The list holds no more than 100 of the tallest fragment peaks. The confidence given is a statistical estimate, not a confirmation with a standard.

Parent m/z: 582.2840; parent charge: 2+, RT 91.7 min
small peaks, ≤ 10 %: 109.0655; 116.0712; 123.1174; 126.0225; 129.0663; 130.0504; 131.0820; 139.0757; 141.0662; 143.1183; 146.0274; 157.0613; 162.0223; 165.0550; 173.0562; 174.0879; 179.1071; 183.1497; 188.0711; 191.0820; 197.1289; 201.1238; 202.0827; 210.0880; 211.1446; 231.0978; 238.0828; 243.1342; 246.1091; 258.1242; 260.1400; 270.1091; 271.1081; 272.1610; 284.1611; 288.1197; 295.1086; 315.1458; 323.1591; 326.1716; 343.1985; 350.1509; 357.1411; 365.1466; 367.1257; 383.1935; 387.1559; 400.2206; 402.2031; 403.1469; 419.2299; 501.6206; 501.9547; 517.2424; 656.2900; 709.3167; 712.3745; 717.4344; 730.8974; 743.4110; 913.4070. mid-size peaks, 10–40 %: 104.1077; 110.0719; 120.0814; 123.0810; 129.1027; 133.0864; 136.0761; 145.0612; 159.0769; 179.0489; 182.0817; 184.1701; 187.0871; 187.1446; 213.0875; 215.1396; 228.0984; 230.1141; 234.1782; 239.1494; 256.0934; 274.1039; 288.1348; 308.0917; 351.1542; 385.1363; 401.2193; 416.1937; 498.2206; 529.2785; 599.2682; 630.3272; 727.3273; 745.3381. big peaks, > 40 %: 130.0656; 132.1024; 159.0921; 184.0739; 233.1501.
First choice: DGTELTGAWTI - 99%
Mods: none
Explained intensity: 41%
Cleavages seen: 6 of 10
Precursor neutral mass: 1162.553 Da
Labelled peaks: 132.1024: y1, 233.1501: y2, 419.2299: y3, 173.0562: b2, 274.1039: b3, 403.1469: b4, 745.3381: b8, 215.1396: y2-H2O, 401.2193: y3-H2O, 529.2785: y5-H2O, 630.3272: y6-H2O, 743.4110: y7-H2O, 256.0934: b3-H2O, 385.1363: b4-H2O, 498.2206: b5-H2O, 599.2682: b6-H2O, 656.2900: b7-H2O, 727.3273: b8-H2O, 913.4070: b9-H2O, 145.0612: a2, 246.1091: a3, 230.1141: internal-TGA, 270.1091: internal-GTE-H2O, 272.1610: internal-LTG, 288.1197: internal-GTE, 315.1458: internal-GAW, 343.1985: internal-LTGA, 416.1937: internal-TGAW, 159.0921: immonium W

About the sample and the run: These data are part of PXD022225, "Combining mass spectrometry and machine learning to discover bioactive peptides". This one is from Mus musculus. The workflow contained no protease digestion step. Fragmentation = HCD.